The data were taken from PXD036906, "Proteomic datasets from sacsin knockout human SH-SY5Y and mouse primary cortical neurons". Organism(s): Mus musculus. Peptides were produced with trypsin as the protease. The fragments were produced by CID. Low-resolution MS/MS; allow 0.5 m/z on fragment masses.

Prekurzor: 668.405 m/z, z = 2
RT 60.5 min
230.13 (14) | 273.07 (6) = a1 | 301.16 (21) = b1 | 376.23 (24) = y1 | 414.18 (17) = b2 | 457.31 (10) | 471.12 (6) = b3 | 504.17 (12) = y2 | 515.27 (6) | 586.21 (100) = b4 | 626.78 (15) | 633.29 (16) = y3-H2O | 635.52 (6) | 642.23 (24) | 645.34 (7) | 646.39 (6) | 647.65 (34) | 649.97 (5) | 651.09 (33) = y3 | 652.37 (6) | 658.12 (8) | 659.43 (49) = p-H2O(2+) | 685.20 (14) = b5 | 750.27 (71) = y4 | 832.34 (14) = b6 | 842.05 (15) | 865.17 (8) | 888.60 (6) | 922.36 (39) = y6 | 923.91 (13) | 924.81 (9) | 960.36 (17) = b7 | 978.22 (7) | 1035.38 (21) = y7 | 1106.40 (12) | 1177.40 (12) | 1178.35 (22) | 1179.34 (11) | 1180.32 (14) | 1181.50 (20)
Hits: {"[+229.1629]-AIGDVFQK[+229.1629]": 0.99}
Mods: a TMT 6/10/11-plex tag on the N-terminus and a TMT 6/10/11-plex tag on K8
Molecular formula: C56[13C]8H104N12[15N]2O16
Explained intensity: 61%
Bonds covered: 7 of 7
Organism: Mus musculus
Observed mass: 1334.795 Da
Residues the ladder does not order: none